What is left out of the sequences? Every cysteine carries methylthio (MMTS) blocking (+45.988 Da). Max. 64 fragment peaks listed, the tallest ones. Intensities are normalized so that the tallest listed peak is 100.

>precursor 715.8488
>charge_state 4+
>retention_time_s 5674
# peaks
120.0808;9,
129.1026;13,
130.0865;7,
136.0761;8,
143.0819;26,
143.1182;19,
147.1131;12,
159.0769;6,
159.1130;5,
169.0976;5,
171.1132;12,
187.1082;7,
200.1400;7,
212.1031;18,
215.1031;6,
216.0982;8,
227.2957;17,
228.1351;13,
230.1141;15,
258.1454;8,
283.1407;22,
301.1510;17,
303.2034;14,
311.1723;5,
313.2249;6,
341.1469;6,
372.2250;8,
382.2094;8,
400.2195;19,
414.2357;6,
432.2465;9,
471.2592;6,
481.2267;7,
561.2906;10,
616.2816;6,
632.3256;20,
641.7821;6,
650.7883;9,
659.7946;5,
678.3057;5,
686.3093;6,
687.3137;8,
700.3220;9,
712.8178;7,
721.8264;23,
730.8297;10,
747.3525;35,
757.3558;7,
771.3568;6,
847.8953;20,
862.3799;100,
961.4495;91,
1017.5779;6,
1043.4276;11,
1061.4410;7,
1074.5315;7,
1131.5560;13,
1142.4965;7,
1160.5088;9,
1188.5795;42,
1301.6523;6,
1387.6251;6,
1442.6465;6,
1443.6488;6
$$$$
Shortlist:
  AASAVADNGTKEEESVLGGIVDDAEEGVK - 0.99
Mods: none
Elemental formula: C118H194N32O50
Precursor error: +1.4 ppm
Share of listed intensity explained: 80%
Cleavages seen: 21 of 28
Precursor neutral mass: 2859.366 Da
Explained peaks: y1 147.1131, y3 303.2034, y4 432.2465, y5 561.2906, y6 632.3256, y7 747.3525, y8 862.3799, y9 961.4495, y9(2+) 481.2267, y10 1074.5315, y11 1131.5560, y12 1188.5795, y13 1301.6523, b2 143.0819, b3 230.1141, b4 301.1510, b5 400.2195, b6 471.2592, b8 700.3220, b9 757.3558, b14(2+) 687.3137, b15(2+) 730.8297, y1-H2O 129.1026, y1-NH3 130.0865, y4-H2O 414.2357, b3-H2O 212.1031, b4-H2O 283.1407, b5-H2O 382.2094, b14-H2O(2+) 678.3057, b15-H2O 1442.6465, b15-H2O(2+) 721.8264, b16-H2O(2+) 771.3568, a5 372.2250, int. AV-CO 143.1182, int. AS 159.0769, int. SV-CO 159.1130, int. SV-H2O 169.0976, int. AV 171.1132, int. SV 187.1082, int. VD 215.1031, int. LGG 228.1351, int. KE 258.1454, b15-H2O 13C 1443.6488

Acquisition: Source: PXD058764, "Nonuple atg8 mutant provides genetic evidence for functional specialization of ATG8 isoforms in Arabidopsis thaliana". The sample under study is from Arabidopsis thaliana. Sample details: strain: Col-0; material: seedlings, 7-day-old; extract: streptavidin pull-down of biotinylated proteins, on-bead trypsin digest. enzyme=trypsin. Precursors were fragmented using HCD; instrument: Orbitrap Exploris 480.